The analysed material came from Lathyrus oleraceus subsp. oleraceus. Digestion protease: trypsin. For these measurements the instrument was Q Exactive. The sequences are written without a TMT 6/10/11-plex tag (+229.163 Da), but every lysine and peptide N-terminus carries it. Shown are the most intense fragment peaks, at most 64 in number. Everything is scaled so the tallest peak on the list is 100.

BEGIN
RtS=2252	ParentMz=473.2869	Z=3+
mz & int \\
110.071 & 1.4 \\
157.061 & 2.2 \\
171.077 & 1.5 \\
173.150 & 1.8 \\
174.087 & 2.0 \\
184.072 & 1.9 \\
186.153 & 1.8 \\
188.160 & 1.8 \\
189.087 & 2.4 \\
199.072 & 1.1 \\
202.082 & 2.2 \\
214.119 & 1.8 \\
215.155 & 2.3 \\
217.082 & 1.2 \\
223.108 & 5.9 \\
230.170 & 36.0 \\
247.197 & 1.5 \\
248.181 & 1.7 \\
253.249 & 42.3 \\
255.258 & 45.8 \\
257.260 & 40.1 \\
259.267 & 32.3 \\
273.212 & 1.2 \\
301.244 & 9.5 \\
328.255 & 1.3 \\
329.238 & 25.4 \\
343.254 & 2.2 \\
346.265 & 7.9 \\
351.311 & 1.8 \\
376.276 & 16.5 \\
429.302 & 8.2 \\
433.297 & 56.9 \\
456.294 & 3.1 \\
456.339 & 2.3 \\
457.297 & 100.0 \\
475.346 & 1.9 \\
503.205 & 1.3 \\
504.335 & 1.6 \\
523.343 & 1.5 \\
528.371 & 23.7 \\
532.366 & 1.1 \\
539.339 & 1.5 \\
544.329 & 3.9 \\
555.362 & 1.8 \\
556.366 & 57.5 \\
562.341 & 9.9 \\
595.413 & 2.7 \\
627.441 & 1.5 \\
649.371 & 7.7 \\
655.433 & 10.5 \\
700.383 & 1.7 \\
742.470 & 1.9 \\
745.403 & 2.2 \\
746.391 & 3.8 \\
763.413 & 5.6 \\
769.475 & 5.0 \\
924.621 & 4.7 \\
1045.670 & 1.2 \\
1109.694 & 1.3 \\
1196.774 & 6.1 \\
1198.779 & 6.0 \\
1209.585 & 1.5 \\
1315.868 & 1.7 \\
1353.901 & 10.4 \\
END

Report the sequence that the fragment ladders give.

The precursor appears at m/z 473.2869 with charge 3+; its neutral mass is 1416.839 Da.

y ladder from the C-terminus, baseline water + proton = 19.018:
y1 376.276: +357.258 = K(+229.16)
y2 433.297: +57.021 = G
y3 562.341: +129.044 = E
y4 649.371: +87.030 = S
y5 763.413: +114.042 = N
From the last y ion up to MH+: 654.43 = an unresolved gap

From the N-terminus, the b series, with one proton (1.007) as its origin:
b1 329.238: +328.231 = V with the terminal +229.16
b2 457.297: +128.059 = Q
b3 556.366: +99.069 = V
b4 655.433: +99.067 = V
b5 769.475: +114.042 = N

We match the spectrum to VQVVNSEGK, calculated mass 1416.834 Da.

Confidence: 0.99
Fragment assignments:
457.30: b2
556.37: b3
433.30: y2
230.17: cleaved tag
329.24: b1
528.37: a3
376.28: y1
655.43: b4
562.34: y3
301.24: a1
429.30: a2
649.37: y4
763.41: y5
769.48: b5
544.33: y3-18
746.39: y5-17
189.09: SE-28 internal
745.40: y5-18
202.08: NS internal
174.09: NS-28 internal
184.07: NS-18 internal
214.12: VN internal
627.44: a4
539.34: b3-17
217.08: SE internal
199.07: SE-18 internal